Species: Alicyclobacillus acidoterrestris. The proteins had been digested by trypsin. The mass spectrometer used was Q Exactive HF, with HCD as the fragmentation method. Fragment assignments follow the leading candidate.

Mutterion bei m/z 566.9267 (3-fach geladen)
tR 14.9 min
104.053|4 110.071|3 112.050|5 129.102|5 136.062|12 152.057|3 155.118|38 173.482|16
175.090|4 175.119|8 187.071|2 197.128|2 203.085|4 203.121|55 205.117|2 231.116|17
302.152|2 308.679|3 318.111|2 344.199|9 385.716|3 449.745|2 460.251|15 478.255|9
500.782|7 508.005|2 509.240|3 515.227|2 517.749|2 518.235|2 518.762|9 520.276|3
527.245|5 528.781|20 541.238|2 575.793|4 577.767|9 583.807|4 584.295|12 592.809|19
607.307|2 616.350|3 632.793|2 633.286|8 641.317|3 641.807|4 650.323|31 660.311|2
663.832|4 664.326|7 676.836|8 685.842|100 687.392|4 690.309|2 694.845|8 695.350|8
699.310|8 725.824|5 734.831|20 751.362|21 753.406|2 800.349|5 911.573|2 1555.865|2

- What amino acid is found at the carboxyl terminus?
  R = arginine.

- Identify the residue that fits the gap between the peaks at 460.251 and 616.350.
  The spacing of 156.099 matches arginine (R), whose residue mass is 156.101.

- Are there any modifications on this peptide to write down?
  Yes. The peptide carries the following: phosphorylation on T9.

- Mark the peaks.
  175.12 = y1; 460.25 = y4; 616.35 = y5; 308.68 = y5++; 687.39 = y6; 344.20 = y6++; 527.25 = y9++; 577.77 = y10++; 699.31 = y12++; 734.83 = y13++; 800.35 = y14++; 231.12 = b2; 302.15 = b3; 385.72 = y7-H3PO4++; 449.75 = y8-H3PO4++; 478.26 = y9-H3PO4++; 518.24 = y9-H2O++; 528.78 = y10-H3PO4++; 592.81 = y11-H3PO4++; 632.79 = y11-H2O++; 633.29 = y11-NH3++; 650.32 = y12-H3PO4++; 690.31 = y12-H2O++; 685.84 = y13-H3PO4++; 725.82 = y13-H2O++; 751.36 = y14-H3PO4++; 203.12 = a2; 175.09 = internal MA-CO; 187.07 = internal AD; 203.09 = internal MA; 318.11 = internal MAD; 104.05 = Imm-M

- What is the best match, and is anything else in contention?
  VMADQTGQT[Phospho]ARPTSR
Assignment confidence: secure

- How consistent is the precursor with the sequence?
  Calculation gives m/z 566.9258, hence an error of +1.6 ppm.

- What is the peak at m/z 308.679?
  You are looking at y5++ at m/z 308.679, which corresponds to the last 5 residues (RPTSR), charge 2+.